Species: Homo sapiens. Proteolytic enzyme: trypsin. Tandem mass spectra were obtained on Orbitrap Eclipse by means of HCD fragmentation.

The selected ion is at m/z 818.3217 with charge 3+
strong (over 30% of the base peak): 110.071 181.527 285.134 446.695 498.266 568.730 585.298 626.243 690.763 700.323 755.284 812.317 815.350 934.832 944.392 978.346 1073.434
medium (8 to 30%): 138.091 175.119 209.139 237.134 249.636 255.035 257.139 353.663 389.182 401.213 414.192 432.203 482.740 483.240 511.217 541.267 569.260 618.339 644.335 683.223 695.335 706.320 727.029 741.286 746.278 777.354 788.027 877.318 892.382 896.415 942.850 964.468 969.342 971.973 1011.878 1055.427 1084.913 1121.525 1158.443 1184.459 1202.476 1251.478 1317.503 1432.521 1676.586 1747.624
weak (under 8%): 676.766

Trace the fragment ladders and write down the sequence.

The precursor is at m/z 818.3217, its charge is 3+, and its neutral mass is 2451.943 Da.

From a start of water plus a proton (19.018), the y ions read from the C-terminal end:
y1 175.119: +156.101 = R
y3 401.213: +226.094 = a mass that would fit E + P
y4 498.266: +97.053 = P
y5 585.298: +87.032 = S
y6 700.323: +115.025 = D
y7 815.350: +115.027 = D
y8 944.392: +129.042 = E
y9 1073.434: +129.042 = E
y10 1202.476: +129.042 = E
y11 1317.503: +115.027 = D
y12 1432.521: +115.018 = D
y14 1676.586: +244.065 = a mass that would fit D + E
y15 1747.624: +71.038 = A
Going from the last y ion to the whole peptide (MH+): 705.33 = unidentified residues

Reading from the N-terminal end, the b series starts at a proton (1.007):
b2 285.134: +284.127 = a mass that would fit F + H
b3 432.203: +147.069 = F
b4 569.260: +137.057 = H
b5 706.320: +137.060 = H
b6 777.354: +71.034 = A
b7 892.382: +115.028 = D
b ion 1251.478: +359.096 = unidentified residues

The complement of y 1432.521 lies 129.05 from b 892.382: E

Putting the steps together: <284.127>FHHADEDDEEEDDSP<226.094>R. This is not a full sequence.

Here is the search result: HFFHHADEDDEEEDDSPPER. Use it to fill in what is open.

284.127 = HF (calculated 284.127)
226.094 = PE (calculated 226.095)
The whole peptide comes to 2451.948 Da, against 2451.943 measured.

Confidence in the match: 0.99
Annotated peaks:
- y5+, 585.298
- y4+, 498.266
- b10++, 626.243
- parent-H2O+++, 812.317
- b12++, 755.284
- b11++, 690.763
- imm(H), 110.071
- y7+, 815.350
- b15++, 934.832
- y8+, 944.392
- b2+, 285.134
- y6+, 700.323
- y9+, 1073.434
- b16++, 978.346
- b7++, 446.695
- b9++, 568.730
- y19++, 1158.443
- b5++, 353.663
- a2+, 257.139
- y10+, 1202.476
- y18++, 1084.913
- b6++, 389.182
- b4+, 569.260
- b14++, 877.318
- y1+, 175.119
- y16++, 942.850
- y3+, 401.213
- b8++, 511.217
- b6+, 777.354
- y11+, 1317.503
- b3-H2O+, 414.192
- a4+, 541.267
- b5+, 706.320
- y4++, 249.636
- y14+, 1676.586
- y12+, 1432.521
- b3+, 432.203
- y15+, 1747.624
- b12-H2O++, 746.278
- b10+, 1251.478
- b7+, 892.382
- y10-H2O+, 1184.459
- y9-H2O+, 1055.427
- b16-H2O++, 969.342